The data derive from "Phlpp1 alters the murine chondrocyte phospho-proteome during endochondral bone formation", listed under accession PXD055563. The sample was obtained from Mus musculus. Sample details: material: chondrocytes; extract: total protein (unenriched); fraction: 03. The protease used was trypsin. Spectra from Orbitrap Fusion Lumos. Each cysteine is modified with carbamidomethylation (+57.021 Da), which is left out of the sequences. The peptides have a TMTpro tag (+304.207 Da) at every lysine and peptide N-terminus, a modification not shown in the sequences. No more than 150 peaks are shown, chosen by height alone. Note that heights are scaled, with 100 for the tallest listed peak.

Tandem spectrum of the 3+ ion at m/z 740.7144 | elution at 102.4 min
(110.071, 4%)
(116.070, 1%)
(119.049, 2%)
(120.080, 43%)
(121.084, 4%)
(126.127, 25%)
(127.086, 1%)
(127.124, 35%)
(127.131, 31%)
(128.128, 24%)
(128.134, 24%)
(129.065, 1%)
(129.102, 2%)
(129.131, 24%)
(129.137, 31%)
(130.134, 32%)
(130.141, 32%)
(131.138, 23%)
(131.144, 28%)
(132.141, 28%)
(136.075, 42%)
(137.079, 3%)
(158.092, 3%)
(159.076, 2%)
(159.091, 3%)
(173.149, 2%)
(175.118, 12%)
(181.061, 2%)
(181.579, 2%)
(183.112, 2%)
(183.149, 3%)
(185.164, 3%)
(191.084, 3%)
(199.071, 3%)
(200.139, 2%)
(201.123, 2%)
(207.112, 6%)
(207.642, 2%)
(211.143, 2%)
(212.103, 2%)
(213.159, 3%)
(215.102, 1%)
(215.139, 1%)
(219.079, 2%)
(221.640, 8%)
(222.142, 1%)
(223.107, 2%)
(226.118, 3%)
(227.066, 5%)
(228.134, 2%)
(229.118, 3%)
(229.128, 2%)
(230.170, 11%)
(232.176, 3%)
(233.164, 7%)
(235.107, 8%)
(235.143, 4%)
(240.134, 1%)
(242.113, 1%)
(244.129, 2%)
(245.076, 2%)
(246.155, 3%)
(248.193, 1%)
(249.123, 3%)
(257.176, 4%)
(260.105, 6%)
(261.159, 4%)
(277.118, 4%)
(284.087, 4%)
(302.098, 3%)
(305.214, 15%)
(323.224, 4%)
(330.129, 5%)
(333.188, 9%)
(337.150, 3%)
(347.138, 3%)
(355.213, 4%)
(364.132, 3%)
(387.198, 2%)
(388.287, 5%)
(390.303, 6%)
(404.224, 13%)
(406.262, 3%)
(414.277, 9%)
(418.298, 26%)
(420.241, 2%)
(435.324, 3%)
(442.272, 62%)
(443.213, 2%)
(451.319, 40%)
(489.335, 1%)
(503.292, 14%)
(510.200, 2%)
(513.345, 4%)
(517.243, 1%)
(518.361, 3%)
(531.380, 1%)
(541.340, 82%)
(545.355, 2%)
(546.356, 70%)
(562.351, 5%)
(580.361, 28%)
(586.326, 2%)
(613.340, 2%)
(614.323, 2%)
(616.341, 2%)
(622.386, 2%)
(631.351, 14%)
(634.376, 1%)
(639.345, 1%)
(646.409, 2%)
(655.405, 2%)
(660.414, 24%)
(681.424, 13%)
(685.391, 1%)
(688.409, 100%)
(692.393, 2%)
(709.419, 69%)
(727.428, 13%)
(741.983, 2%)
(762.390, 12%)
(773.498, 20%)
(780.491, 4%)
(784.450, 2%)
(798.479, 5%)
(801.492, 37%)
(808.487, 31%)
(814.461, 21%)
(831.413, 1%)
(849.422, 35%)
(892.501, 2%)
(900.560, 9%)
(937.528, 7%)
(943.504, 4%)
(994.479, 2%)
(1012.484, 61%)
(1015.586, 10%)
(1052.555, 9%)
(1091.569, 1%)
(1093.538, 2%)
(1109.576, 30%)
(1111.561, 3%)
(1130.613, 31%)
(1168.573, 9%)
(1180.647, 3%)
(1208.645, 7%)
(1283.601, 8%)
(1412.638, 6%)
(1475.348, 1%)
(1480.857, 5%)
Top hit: LQYVEDGVYSMQVASAR (0.99)
PTMs: only the fixed ones | Chemical formula: C91[13C]7H155N23[15N]2O31S | Share of listed intensity explained: 56% | Backbone bonds with an ion: 16 of 16 | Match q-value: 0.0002 | Neutral mass: 2219.121 Da | Order not fixed by the main ion series: none
Ions assigned:
mz,ion
126.127,reporter ion
127.124,reporter ion
127.131,reporter ion
128.128,reporter ion
128.134,reporter ion
129.131,reporter ion
129.137,reporter ion
130.134,reporter ion
130.141,reporter ion
131.138,reporter ion
131.144,reporter ion
132.141,reporter ion
136.075,imm. Y
137.079,imm. Y isotope
158.092,y1-NH3
159.076,int. AS
175.118,y1
191.084,int. SM-CO
200.139,int. QV-CO
201.123,int. VE-CO
219.079,int. SM
227.066,int. ED-H2O
228.134,int. QV
229.118,int. VE
229.128,y2-NH3
245.076,int. ED
246.155,y2
260.105,int. MQ
284.087,int. EDG-H2O
302.098,int. EDG
305.214,tag ion
333.188,y3
347.138,int. SMQ
387.198,y4-NH3
390.303,a1
404.224,y4
418.298,b1
503.292,y5
510.200,int. YSMQ
518.361,a2
546.356,b2
613.340,y6-H2O
614.323,y6-NH3
631.351,y6
681.424,a3
692.393,b3-NH3
709.419,b3
762.390,y7
780.491,a4
808.487,b4
831.413,y8-H2O
849.422,y8
937.528,b5
994.479,y9-H2O
1012.484,y9
1052.555,b6
1091.569,b7-H2O
1093.538,y10-H2O
1109.576,b7
1111.561,y10
1168.573,y11
1180.647,a8
1208.645,b8
1283.601,y12
1412.638,y13